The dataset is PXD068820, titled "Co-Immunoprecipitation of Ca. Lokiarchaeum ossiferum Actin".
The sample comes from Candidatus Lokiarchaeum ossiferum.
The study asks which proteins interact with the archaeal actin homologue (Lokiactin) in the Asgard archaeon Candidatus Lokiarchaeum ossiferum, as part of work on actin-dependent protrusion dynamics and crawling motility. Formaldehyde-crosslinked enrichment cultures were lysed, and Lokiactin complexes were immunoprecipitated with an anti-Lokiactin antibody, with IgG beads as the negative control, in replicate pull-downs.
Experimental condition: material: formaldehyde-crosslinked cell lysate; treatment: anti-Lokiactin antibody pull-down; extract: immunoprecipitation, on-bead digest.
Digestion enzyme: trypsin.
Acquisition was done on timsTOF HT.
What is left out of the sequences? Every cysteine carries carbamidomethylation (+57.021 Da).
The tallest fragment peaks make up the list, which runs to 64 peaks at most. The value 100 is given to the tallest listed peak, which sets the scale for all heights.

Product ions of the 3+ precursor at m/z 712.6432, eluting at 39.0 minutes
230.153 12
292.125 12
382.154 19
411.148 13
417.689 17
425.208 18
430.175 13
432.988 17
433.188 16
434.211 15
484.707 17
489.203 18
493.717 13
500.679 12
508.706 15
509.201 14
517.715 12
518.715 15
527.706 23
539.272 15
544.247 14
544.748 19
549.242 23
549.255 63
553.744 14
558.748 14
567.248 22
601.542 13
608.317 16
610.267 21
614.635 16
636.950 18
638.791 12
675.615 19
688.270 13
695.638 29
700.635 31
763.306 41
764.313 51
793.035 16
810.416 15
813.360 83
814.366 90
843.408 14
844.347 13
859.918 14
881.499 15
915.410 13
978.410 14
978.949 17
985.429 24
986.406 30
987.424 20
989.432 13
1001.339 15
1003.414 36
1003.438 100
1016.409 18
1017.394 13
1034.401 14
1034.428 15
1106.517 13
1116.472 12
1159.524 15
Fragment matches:
mz,ion
1003.438,y8
813.360,y7
549.255,y5
763.306,b7
986.406,y8-17
985.429,y8-18
1016.409,b10-18
1034.428,b10
1159.524,y10
493.717,y8-17^2
688.270,b6-18
1017.394,b10-17
844.347,b8-18
230.153,y2-18
292.125,b2
1116.472,b11-17
Call: QYANDNGVDGVW[+3.9949]TYDDATK
Chance of being right: 40%
Alternatives: something else [60%]
Measured neutral mass: 2134.908 Da